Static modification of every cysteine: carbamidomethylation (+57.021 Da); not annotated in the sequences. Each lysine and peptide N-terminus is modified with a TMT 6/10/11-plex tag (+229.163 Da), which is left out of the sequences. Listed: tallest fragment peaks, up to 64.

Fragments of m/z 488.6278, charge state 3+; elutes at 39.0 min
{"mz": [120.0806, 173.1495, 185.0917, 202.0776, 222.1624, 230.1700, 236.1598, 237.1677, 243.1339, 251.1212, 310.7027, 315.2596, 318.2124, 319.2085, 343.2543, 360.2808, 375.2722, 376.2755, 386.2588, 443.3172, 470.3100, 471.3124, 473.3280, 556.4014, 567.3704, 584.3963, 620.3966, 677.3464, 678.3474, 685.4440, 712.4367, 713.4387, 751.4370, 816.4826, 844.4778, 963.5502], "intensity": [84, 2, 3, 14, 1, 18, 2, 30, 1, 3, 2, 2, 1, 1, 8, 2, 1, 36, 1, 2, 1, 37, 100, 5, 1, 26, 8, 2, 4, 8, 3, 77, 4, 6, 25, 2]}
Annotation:
- 376.2755: y1
- 473.3280: y2
- 237.1677: y2^2
- 620.3966: y3
- 310.7027: y3^2
- 751.4370: y4
- 343.2543: b1
- 471.3124: b2
- 584.3963: b3
- 713.4387: b4
- 844.4778: b5
- 567.3704: b3-NH3
- 315.2596: a1
- 443.3172: a2
- 556.4014: a3
- 685.4440: a4
- 816.4826: a5
- 243.1339: int(IE)
- 120.0806: Imm-F
- 230.1700: intact tag
Potential peptides: {"LQIEMFPK": 0.99}
Mods: only the fixed ones; Formula: C63[13C]8H116N12[15N]2O16S; Matched intensity: 92%; Backbone bonds with an ion: 7 of 7; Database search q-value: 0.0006; Neutral mass: 1462.862 Da

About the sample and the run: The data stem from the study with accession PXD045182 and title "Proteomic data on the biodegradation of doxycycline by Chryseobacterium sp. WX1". Origin (species): Chryseobacterium sp. P567. Recorded for this sample: strain: WX1; material: cells; time: 24 h; medium: doxycycline degradation medium. The proteins were cleaved with trypsin. Which instrument and fragmentation? Orbitrap Exploris 480 and HCD.